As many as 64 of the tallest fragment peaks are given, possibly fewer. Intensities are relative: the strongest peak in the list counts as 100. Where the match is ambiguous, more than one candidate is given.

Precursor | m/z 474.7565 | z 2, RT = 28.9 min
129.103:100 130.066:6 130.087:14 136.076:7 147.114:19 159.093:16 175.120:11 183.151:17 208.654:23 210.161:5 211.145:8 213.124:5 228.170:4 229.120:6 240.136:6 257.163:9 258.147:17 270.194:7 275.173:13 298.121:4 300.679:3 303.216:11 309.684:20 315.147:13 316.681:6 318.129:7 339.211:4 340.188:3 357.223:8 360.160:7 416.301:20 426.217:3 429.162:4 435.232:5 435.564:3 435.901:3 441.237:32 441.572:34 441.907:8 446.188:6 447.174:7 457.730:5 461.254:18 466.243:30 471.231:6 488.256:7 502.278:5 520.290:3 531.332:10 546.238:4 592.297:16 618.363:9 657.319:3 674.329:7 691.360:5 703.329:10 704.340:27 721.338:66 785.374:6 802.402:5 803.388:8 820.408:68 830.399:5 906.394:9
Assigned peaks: 147.11 y1 | 275.17 y2 | 461.25 y3 | 592.30 y4 | 721.34 y5 | 820.41 y6 | 228.17 b2 | 488.26 b4 | 802.40 b6 | 129.10 y1-H2O | 130.09 y1-NH3 | 257.16 y2-H2O | 258.15 y2-NH3 | 703.33 y5-H2O | 803.39 y6-NH3 | 210.16 b2-H2O | 211.15 b2-NH3 | 340.19 b3-NH3 | 471.23 b4-NH3 | 785.37 b6-NH3 | 466.24 parent-NH3^2 | 229.12 VE internal | 315.15 WQ internal | 318.13 MW internal | 360.16 VEM internal | 429.16 EMW-H2O internal | 446.19 MWQ internal | 447.17 EMW internal | 546.24 VEMW internal | 159.09 immonium W
Candidate: KVEMWQK - 99%
Modified residues: none; Molecular formula: C43H69N11O11S; Calculated mass: 947.4899 Da; Precursor error: +9.0 ppm; Explained intensity: 60%; Cleavages seen: 6 of 6; Precursor neutral mass: 947.498 Da

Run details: Species of origin: Homo sapiens. Proteins were subjected to digestion with trypsin. Peptides were fragmented with HCD.